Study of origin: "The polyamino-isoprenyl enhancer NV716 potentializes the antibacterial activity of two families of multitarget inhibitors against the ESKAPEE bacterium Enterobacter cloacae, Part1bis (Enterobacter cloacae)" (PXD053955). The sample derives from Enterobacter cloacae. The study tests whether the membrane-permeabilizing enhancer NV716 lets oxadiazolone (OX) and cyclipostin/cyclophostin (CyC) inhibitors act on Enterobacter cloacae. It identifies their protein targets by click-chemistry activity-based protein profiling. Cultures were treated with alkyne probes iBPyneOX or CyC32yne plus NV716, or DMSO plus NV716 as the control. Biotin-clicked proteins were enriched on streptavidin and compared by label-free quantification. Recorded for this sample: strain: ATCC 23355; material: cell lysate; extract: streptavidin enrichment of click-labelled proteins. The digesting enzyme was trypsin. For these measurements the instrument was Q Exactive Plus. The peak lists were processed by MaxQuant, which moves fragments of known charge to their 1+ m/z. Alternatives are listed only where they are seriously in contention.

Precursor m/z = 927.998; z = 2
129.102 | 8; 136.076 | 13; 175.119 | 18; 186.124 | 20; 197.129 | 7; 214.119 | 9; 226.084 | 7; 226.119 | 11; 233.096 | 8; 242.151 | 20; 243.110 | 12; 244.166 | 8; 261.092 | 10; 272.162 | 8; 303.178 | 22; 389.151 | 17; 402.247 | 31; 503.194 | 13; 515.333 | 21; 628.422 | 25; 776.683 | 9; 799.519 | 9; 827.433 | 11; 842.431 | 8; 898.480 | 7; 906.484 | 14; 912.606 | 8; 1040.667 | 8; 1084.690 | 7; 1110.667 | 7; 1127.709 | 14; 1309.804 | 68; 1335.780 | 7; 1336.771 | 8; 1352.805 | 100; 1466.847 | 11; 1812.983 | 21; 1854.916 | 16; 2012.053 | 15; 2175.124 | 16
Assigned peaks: 1352.805 = y11, 402.247 = y3, 628.422 = y5, 303.178 = y2, 515.333 = y4, 242.151 = QL internal, 175.119 = y1, 389.151 = b3, 1127.709 = y9, 503.194 = b4, 243.110 = QN internal, 226.119 = PQ internal, 1466.847 = y12, 261.092 = b2, 799.519 = y6, 1040.667 = y8, 912.606 = y7, 1336.771 = y11-NH3 iso1, 233.096 = a2, 1110.667 = y9-NH3, 1335.780 = y11-NH3
Match: MEQNPQSQLK[+43.0058]LLVQR, 0.90
Backbone bonds with an ion: 12 of 14
Protein match: RNA polymerase sigma factor RpoD (rpoD, A0AB37VFH4)
Location: 1-15
Taxon: Enterobacter cloacae
Neutral mass: 1853.981 Da
Order not shown by the fragments: M1-E2, P5-Q6